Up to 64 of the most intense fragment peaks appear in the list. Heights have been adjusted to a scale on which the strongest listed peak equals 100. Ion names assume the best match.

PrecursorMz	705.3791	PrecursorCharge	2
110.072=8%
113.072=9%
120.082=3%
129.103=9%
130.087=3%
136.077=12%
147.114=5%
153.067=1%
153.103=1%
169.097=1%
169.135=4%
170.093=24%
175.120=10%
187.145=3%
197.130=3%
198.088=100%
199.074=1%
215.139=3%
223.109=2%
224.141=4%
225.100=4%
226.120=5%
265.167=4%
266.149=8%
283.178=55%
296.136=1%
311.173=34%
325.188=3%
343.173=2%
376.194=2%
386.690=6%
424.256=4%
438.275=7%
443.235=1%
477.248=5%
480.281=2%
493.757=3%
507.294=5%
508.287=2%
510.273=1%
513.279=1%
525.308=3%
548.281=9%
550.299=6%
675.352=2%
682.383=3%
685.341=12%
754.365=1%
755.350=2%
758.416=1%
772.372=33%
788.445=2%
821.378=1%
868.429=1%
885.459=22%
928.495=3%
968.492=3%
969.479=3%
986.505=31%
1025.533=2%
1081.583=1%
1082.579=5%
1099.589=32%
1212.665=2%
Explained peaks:
b2: 198.088
a3: 283.178
b3: 311.173
y7: 772.372
y10: 1099.589
y9: 986.505
a2: 170.093
y8: 885.459
y6: 685.341
y1: 175.120
y5: 548.281
a1: 113.072
imm(H): 110.072
y7++: 386.690
y10++: 550.299
y4: 477.248
b5-H2O: 507.294
b4: 424.256
int SH: 225.100
int LT: 215.139
y9++: 493.757
y9-NH3: 969.479
int LT-CO: 187.145
b5: 525.308
y9-H2O: 968.492
int LT-H2O: 197.130
y3: 376.194
y6++: 343.173
y11: 1212.665
y7-NH3: 755.350
y10-H2O: 1081.583
y8-NH3: 868.429
int SHA: 296.136
y7-H2O: 754.365
y8++: 443.235
Top hit: [Delta:H(2)C(2)]-NGILTISHATSNR
Certainty: probable, 90%
Alternatives: none
Modified residues: an acetaldehyde adduct on the N-terminus | Monoisotopic mass: 1408.7423 Da | Intensity explained: 82% | Bond coverage: 10 of 12 | From protein: Arf-GAP with SH3 domain, ANK repeat and PH domain-containing protein 1 (ASAP1, Q9ULH1) | Location: 351-363 | Taxon: Homo sapiens | Order taken from the database: N1-G2, S11-N12

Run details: The sample is from Homo sapiens. Recorded for this sample: strain: HEK293T; material: mitochondrial lysate pull-down; treatment: bait: TRAP1 E115A/R402A (low ATPase). Peptides were produced with trypsin as the protease. Instrument and fragmentation method: Q Exactive, HCD.